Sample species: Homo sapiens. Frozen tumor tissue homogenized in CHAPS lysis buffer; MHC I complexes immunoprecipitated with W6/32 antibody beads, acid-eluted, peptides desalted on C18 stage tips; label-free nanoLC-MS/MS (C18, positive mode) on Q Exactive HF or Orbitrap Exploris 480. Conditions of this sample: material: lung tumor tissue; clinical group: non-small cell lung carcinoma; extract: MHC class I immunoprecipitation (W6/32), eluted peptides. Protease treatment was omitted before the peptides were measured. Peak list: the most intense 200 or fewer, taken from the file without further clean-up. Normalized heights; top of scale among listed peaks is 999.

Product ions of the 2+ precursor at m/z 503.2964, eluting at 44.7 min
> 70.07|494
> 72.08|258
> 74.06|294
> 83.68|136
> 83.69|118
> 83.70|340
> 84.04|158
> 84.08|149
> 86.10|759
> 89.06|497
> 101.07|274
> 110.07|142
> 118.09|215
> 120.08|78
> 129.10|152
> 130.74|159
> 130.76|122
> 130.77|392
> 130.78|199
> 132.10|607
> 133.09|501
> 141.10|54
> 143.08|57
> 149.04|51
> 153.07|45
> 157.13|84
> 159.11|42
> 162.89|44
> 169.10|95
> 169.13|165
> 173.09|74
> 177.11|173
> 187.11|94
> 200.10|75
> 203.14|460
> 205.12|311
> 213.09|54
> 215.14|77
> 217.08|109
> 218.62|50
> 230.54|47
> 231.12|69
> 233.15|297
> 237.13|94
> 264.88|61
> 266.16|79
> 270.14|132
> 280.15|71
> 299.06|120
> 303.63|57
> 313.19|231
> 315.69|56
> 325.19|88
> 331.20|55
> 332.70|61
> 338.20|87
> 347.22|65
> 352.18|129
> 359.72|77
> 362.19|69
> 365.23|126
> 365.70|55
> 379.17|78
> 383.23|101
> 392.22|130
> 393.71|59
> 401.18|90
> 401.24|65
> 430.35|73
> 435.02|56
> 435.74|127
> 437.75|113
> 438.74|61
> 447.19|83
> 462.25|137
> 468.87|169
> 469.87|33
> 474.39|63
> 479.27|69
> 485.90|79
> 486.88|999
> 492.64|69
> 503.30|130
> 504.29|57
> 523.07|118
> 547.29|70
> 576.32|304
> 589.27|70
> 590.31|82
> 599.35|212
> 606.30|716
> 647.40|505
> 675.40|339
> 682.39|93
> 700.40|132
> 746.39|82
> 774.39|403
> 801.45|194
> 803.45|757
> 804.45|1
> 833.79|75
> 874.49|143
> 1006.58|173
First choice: KHVNPVQAL, 0.99
Mods: none
Monoisotopic mass: 1004.5767 Da
Precursor error: +1.5 ppm
Protein match: Catenin alpha-1 (CTNNA1, P35221)
Residues: 889-897
Protein's organism: Homo sapiens
Measured neutral mass: 1004.578 Da
Order not shown by the fragments: K1-H2
Peaks accounted for:
imm(P): 70.07
imm(V): 72.08
imm(Q-NH3): 84.04
imm(K-NH3): 84.08
imm(L/I): 86.10
imm(Q): 101.07
imm(H): 110.07
y1: 132.10
y2: 203.14
b2: 266.16
b5-NH3 2+: 280.15
y3-H2O: 313.19
internal PVQ: 325.19
y3: 331.20
b6 2+: 338.20
b3-H2O: 347.22
b3: 365.23
b7-NH3 2+: 393.71
b8 2+: 437.75
b4-NH3: 462.25
b4: 479.27
parent 2+: 503.30
b5: 576.32
a6: 647.40
b6: 675.40
b7: 803.45
b7 isotope: 804.45
b8: 874.49